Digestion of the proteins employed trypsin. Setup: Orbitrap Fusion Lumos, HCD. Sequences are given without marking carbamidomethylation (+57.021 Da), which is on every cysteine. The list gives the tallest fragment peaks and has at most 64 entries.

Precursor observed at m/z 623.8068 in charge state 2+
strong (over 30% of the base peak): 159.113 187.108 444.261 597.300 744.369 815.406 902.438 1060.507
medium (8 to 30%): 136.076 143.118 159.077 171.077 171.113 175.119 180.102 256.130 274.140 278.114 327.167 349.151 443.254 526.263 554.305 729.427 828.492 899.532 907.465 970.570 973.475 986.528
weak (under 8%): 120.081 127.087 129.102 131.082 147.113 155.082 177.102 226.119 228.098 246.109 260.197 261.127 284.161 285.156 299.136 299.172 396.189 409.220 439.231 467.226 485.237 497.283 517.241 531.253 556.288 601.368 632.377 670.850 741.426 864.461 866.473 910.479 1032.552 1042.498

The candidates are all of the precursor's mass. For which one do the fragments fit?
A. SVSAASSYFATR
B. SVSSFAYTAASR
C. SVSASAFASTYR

Answer: C
b and y ions matched in the spectrum: 7 for A, 5 for B and 11 for C.

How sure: very high
Peak identities: immonium F at 120.081, SA-CO internal at 131.082, immonium Y at 136.076, SA internal at 159.077, a2 at 159.113, y1 at 175.119, b2 at 187.108, SAS-H2O internal at 228.098, SAS internal at 246.109, b3-H2O at 256.130, b3 at 274.140, b4-H2O at 327.167, y3 at 439.231, b6-H2O at 485.237, y4 at 526.263, y5 at 597.300, y6 at 744.369, y7 at 815.406, y8 at 902.438, y9 at 973.475, y10-H2O at 1042.498, y10 at 1060.507